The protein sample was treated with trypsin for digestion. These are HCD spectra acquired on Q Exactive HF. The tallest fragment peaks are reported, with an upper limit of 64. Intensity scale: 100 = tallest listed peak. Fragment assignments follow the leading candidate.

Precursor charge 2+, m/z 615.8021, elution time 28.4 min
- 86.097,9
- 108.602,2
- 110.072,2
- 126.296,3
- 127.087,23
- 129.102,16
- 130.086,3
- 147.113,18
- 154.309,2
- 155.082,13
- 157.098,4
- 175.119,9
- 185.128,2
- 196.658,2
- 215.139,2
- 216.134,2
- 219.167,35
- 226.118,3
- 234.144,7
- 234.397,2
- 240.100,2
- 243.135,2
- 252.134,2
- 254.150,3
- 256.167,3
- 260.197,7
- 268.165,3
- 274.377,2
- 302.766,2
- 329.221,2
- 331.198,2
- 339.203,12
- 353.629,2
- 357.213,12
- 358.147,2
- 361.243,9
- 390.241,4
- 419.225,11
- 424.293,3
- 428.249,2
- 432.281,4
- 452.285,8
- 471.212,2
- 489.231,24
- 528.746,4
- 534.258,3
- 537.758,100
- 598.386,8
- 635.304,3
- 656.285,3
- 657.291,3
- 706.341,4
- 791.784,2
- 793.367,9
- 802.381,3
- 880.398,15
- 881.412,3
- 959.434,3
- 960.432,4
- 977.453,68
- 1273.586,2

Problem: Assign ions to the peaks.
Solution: 147.113 (y1), 234.144 (y2), 419.225 (y4), 534.258 (y5), 635.304 (y6), 706.341 (y7), 793.367 (y8), 880.398 (y9), 977.453 (y10), 489.231 (y10^2+), 537.758 (y11^2+), 157.098 (b2), 254.150 (b3), 130.086 (y1-17), 216.134 (y2-18), 959.434 (y10-18), 960.432 (y10-17), 528.746 (y11-18^2+), 129.102 (a2), 127.087 (GP-28 internal), 155.082 (GP internal), 252.134 (GPP internal)

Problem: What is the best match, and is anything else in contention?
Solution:
  VGPPSSATDNASK - secure

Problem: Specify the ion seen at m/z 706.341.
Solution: The annotation at m/z 706.341 is y7, which stands for the last 7 residues (ATDNASK), charge 1+.